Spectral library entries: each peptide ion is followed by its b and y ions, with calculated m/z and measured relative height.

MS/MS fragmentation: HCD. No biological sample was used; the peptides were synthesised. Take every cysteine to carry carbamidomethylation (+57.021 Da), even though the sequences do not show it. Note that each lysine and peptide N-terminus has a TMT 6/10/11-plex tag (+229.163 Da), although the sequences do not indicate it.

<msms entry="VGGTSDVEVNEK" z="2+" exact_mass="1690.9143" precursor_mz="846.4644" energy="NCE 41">
<ions>
<peak peak_mz="329.2386" i="40.0" label="b(1)"/>
<peak peak_mz="376.2757" i="46.0" label="y(1)"/>
<peak peak_mz="386.2601" i="19.0" label="b(2)"/>
<peak peak_mz="443.2816" i="13.0" label="b(3)"/>
<peak peak_mz="505.3183" i="20.0" label="y(2)"/>
<peak peak_mz="544.3292" i="13.0" label="b(4)"/>
<peak peak_mz="619.3613" i="35.0" label="y(3)"/>
<peak peak_mz="631.3613" i="7.0" label="b(5)"/>
<peak peak_mz="718.4297" i="20.0" label="y(4)"/>
<peak peak_mz="746.3882" i="100.0" label="b(6)"/>
<peak peak_mz="845.4566" i="23.0" label="b(7)"/>
<peak peak_mz="847.4723" i="12.0" label="y(5)"/>
<peak peak_mz="946.5406" i="27.0" label="y(6)"/>
<peak peak_mz="974.4992" i="47.0" label="b(8)"/>
<peak peak_mz="1061.5676" i="4.0" label="y(7)"/>
<peak peak_mz="1073.5676" i="10.0" label="b(9)"/>
<peak peak_mz="1148.5996" i="5.0" label="y(8)"/>
<peak peak_mz="1187.6106" i="8.0" label="b(10)"/>
<peak peak_mz="1306.6688" i="3.0" label="y(10)"/>
<peak peak_mz="1316.6532" i="3.0" label="b(11)"/>
<peak peak_mz="1363.6903" i="9.0" label="y(11)"/>
</ions>
</msms>

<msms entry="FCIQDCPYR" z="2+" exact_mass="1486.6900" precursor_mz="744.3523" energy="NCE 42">
<ions>
<peak peak_mz="175.1190" i="54.0" label="y(1)"/>
<peak peak_mz="338.1823" i="3.0" label="y(2)"/>
<peak peak_mz="377.2386" i="31.0" label="b(1)"/>
<peak peak_mz="435.2350" i="24.0" label="y(3)"/>
<peak peak_mz="537.2693" i="66.0" label="b(2)"/>
<peak peak_mz="595.2657" i="100.0" label="y(4)"/>
<peak peak_mz="650.3533" i="22.0" label="b(3)"/>
<peak peak_mz="710.2927" i="3.0" label="y(5)"/>
<peak peak_mz="778.4119" i="14.0" label="b(4)"/>
<peak peak_mz="838.3512" i="5.0" label="y(6)"/>
<peak peak_mz="893.4388" i="40.0" label="b(5)"/>
<peak peak_mz="951.4353" i="5.0" label="y(7)"/>
<peak peak_mz="1053.4695" i="5.0" label="b(6)"/>
<peak peak_mz="1111.4659" i="6.0" label="y(8)"/>
</ions>
</msms>

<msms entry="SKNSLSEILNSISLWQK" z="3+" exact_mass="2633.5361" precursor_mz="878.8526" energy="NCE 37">
<ions>
<peak peak_mz="345.7104" i="1.0" label="y(3)++"/>
<peak peak_mz="376.2757" i="24.0" label="y(1)"/>
<peak peak_mz="394.7552" i="2.0" label="b(3)++"/>
<peak peak_mz="438.2712" i="6.0" label="b(4)++"/>
<peak peak_mz="494.8132" i="9.0" label="b(5)++"/>
<peak peak_mz="504.3343" i="27.0" label="y(2)"/>
<peak peak_mz="538.3292" i="14.0" label="b(6)++"/>
<peak peak_mz="602.8505" i="100.0" label="b(7)++"/>
<peak peak_mz="659.3926" i="59.0" label="b(8)++"/>
<peak peak_mz="690.4136" i="35.0" label="y(3)"/>
<peak peak_mz="715.9321" i="32.0" label="y(10)++"/>
<peak peak_mz="772.9561" i="31.0" label="b(10)++"/>
<peak peak_mz="788.5031" i="2.0" label="b(3)"/>
<peak peak_mz="803.4977" i="14.0" label="y(4)"/>
<peak peak_mz="816.4720" i="17.0" label="b(11)++"/>
<peak peak_mz="873.0141" i="2.0" label="b(12)++"/>
<peak peak_mz="875.5351" i="2.0" label="b(4)"/>
<peak peak_mz="890.5297" i="36.0" label="y(5)"/>
<peak peak_mz="916.5301" i="6.0" label="b(13)++"/>
<peak peak_mz="988.6191" i="3.0" label="b(5)"/>
<peak peak_mz="1003.6138" i="7.0" label="y(6)"/>
<peak peak_mz="1075.6511" i="3.0" label="b(6)"/>
<peak peak_mz="1090.6458" i="8.0" label="y(7)"/>
<peak peak_mz="1204.6937" i="20.0" label="b(7)"/>
<peak peak_mz="1317.7728" i="11.0" label="y(9)"/>
<peak peak_mz="1430.8568" i="4.0" label="y(10)"/>
<peak peak_mz="1544.9048" i="1.0" label="b(10)"/>
</ions>
</msms>

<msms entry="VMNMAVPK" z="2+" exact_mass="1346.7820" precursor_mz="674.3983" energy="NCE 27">
<ions>
<peak peak_mz="329.2386" i="27.0" label="b(1)"/>
<peak peak_mz="376.2757" i="5.0" label="y(1)"/>
<peak peak_mz="460.2791" i="14.0" label="b(2)"/>
<peak peak_mz="473.3285" i="100.0" label="y(2)"/>
<peak peak_mz="572.3969" i="12.0" label="y(3)"/>
<peak peak_mz="574.3220" i="12.0" label="b(3)"/>
<peak peak_mz="643.4340" i="16.0" label="y(4)"/>
<peak peak_mz="705.3625" i="13.0" label="b(4)"/>
<peak peak_mz="774.4745" i="7.0" label="y(5)"/>
<peak peak_mz="776.3997" i="24.0" label="b(5)"/>
<peak peak_mz="875.4680" i="52.0" label="b(6)"/>
<peak peak_mz="888.5175" i="9.0" label="y(6)"/>
<peak peak_mz="1019.5579" i="14.0" label="y(7)"/>
</ions>
</msms>

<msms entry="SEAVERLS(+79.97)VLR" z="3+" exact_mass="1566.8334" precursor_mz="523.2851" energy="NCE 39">
<ions>
<peak peak_mz="175.1190" i="100.0" label="y(1)"/>
<peak peak_mz="288.2030" i="17.0" label="y(2)"/>
<peak peak_mz="317.2022" i="8.0" label="b(1)"/>
<peak peak_mz="387.2714" i="15.0" label="y(3)"/>
<peak peak_mz="412.2311" i="1.0" label="y(6)++"/>
<peak peak_mz="446.2448" i="40.0" label="b(2)"/>
<peak peak_mz="451.2507" i="41.0" label="b(6)++"/>
<peak peak_mz="507.7927" i="7.0" label="b(7)++"/>
<peak peak_mz="517.2819" i="79.0" label="b(3)"/>
<peak peak_mz="616.3503" i="32.0" label="b(4)"/>
<peak peak_mz="745.3929" i="13.0" label="b(5)"/>
</ions>
</msms>

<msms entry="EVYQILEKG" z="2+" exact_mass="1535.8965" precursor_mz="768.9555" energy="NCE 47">
<ions>
<peak peak_mz="359.2128" i="100.0" label="b(1)"/>
<peak peak_mz="433.2972" i="17.0" label="y(2)"/>
<peak peak_mz="458.2812" i="44.0" label="b(2)"/>
<peak peak_mz="562.3398" i="8.0" label="y(3)"/>
<peak peak_mz="621.3445" i="26.0" label="b(3)"/>
<peak peak_mz="675.4238" i="6.0" label="y(4)"/>
<peak peak_mz="749.4031" i="25.0" label="b(4)"/>
<peak peak_mz="788.5079" i="3.0" label="y(5)"/>
<peak peak_mz="862.4872" i="4.0" label="b(5)"/>
<peak peak_mz="975.5712" i="1.0" label="b(6)"/>
</ions>
</msms>

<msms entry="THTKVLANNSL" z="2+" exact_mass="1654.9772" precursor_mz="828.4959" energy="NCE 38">
<ions>
<peak peak_mz="110.0706" i="3.0" label="Imm-H"/>
<peak peak_mz="132.1019" i="1.0" label="y(1)"/>
<peak peak_mz="219.1339" i="5.0" label="y(2)"/>
<peak peak_mz="331.2179" i="29.0" label="b(1)"/>
<peak peak_mz="447.2198" i="3.0" label="y(4)"/>
<peak peak_mz="468.2768" i="18.0" label="b(2)"/>
<peak peak_mz="513.3290" i="94.0" label="b(5)++"/>
<peak peak_mz="569.3245" i="8.0" label="b(3)"/>
<peak peak_mz="569.8711" i="100.0" label="b(6)++"/>
<peak peak_mz="605.3896" i="62.0" label="b(7)++"/>
<peak peak_mz="662.4111" i="65.0" label="b(8)++"/>
<peak peak_mz="719.4326" i="71.0" label="b(9)++"/>
<peak peak_mz="762.9485" i="30.0" label="b(10)++"/>
<peak peak_mz="926.5824" i="11.0" label="b(4)"/>
<peak peak_mz="1025.6508" i="7.0" label="b(5)"/>
<peak peak_mz="1087.6672" i="10.0" label="y(8)"/>
<peak peak_mz="1138.7349" i="10.0" label="b(6)"/>
<peak peak_mz="1188.7150" i="8.0" label="y(9)"/>
<peak peak_mz="1209.7720" i="6.0" label="b(7)"/>
<peak peak_mz="1323.8149" i="4.0" label="b(8)"/>
<peak peak_mz="1325.7739" i="8.0" label="y(10)"/>
</ions>
</msms>

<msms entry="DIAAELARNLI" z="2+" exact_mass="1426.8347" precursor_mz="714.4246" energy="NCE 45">
<ions>
<peak peak_mz="132.1019" i="3.0" label="y(1)"/>
<peak peak_mz="245.1860" i="3.0" label="y(2)"/>
<peak peak_mz="345.1971" i="100.0" label="b(1)"/>
<peak peak_mz="359.2289" i="1.0" label="y(3)"/>
<peak peak_mz="458.2812" i="29.0" label="b(2)"/>
<peak peak_mz="515.3300" i="5.0" label="y(4)"/>
<peak peak_mz="529.3184" i="42.0" label="b(3)"/>
<peak peak_mz="535.3138" i="15.0" label="b(8)++"/>
<peak peak_mz="586.3671" i="12.0" label="y(5)"/>
<peak peak_mz="592.3353" i="7.0" label="b(9)++"/>
<peak peak_mz="600.3555" i="46.0" label="b(4)"/>
<peak peak_mz="648.8773" i="1.0" label="b(10)++"/>
<peak peak_mz="699.4512" i="14.0" label="y(6)"/>
<peak peak_mz="729.3980" i="91.0" label="b(5)"/>
<peak peak_mz="828.4938" i="3.0" label="y(7)"/>
<peak peak_mz="842.4821" i="23.0" label="b(6)"/>
<peak peak_mz="899.5309" i="7.0" label="y(8)"/>
<peak peak_mz="913.5192" i="11.0" label="b(7)"/>
<peak peak_mz="970.5680" i="22.0" label="y(9)"/>
<peak peak_mz="1083.6521" i="22.0" label="y(10)"/>
</ions>
</msms>

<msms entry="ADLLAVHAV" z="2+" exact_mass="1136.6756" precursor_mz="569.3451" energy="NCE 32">
<ions>
<peak peak_mz="189.1234" i="3.0" label="y(2)"/>
<peak peak_mz="301.2073" i="2.0" label="b(1)"/>
<peak peak_mz="326.1823" i="47.0" label="y(3)"/>
<peak peak_mz="416.2343" i="10.0" label="b(2)"/>
<peak peak_mz="425.2507" i="4.0" label="y(4)"/>
<peak peak_mz="475.2870" i="100.0" label="b(7)++"/>
<peak peak_mz="496.2878" i="2.0" label="y(5)"/>
<peak peak_mz="510.8056" i="46.0" label="b(8)++"/>
<peak peak_mz="529.3184" i="9.0" label="b(3)"/>
<peak peak_mz="642.4024" i="18.0" label="b(4)"/>
<peak peak_mz="713.4395" i="72.0" label="b(5)"/>
<peak peak_mz="722.4559" i="1.0" label="y(7)"/>
<peak peak_mz="812.5079" i="99.0" label="b(6)"/>
</ions>
</msms>